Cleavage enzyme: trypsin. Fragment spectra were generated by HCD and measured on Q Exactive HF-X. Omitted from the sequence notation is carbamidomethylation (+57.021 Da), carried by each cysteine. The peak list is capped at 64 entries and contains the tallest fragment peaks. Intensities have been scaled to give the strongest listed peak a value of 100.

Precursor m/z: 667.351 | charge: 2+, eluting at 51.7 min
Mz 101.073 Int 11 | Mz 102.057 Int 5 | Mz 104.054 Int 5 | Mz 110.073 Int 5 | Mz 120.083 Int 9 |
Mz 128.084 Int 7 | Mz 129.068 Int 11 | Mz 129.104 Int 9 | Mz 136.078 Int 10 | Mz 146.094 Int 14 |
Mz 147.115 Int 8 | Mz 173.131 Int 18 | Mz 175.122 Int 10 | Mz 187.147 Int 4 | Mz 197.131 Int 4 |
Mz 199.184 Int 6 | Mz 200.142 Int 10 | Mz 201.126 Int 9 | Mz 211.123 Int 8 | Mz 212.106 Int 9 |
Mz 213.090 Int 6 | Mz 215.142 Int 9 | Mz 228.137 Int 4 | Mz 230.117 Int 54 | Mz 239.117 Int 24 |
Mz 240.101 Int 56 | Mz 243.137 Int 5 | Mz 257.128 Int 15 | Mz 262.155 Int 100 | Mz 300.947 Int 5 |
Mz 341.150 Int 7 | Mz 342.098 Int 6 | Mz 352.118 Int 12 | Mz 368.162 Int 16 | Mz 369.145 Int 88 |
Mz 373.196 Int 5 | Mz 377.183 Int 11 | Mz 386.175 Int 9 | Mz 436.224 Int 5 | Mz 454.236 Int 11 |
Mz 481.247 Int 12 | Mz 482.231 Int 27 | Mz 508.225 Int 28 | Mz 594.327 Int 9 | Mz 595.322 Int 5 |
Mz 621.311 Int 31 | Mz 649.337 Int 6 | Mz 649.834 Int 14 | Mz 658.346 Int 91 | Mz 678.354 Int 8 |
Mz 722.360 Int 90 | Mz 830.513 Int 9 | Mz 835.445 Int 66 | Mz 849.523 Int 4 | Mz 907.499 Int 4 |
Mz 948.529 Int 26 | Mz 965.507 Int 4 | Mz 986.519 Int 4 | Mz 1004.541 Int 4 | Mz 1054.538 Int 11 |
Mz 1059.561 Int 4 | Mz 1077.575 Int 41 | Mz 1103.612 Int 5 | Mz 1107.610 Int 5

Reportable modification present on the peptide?
No modification to report.

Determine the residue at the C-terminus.
Arginine, R.

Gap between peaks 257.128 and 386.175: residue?
The separation is 129.047, consistent with glutamate (E) at residue mass 129.043.

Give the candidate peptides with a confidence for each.
QQELLTIMDSR
How sure: 99%

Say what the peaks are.
101.073  a(1)+
102.057  E immonium
104.054  M immonium
175.122  y(1)+
187.147  internal LT-CO
197.131  internal LT-H2O
215.142  internal LT
239.117  b(2)-H2O+
240.101  b(2)-NH3+
243.137  internal EL
257.128  b(2)+
262.155  y(2)+
368.162  b(3)-H2O+
369.145  b(3)-NH3+
377.183  y(3)+
386.175  b(3)+
481.247  b(4)-H2O+
482.231  b(4)-NH3+
508.225  y(4)+
594.327  b(5)-H2O+
595.322  b(5)-NH3+
621.311  y(5)+
658.346  prec-H2O++
722.360  y(6)+
835.445  y(7)+
948.529  y(8)+
1054.538  b(9)-H2O+
1059.561  y(9)-H2O+
1077.575  y(9)+

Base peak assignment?
The annotation at m/z 262.155 is y(2)+, which stands for the last 2 residues (SR), charge 1+.

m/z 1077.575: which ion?
The signal at m/z 1077.575 corresponds to y(9)+, namely the last 9 residues (ELLTIMDSR), charge 1+.

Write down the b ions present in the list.
b2 and b3.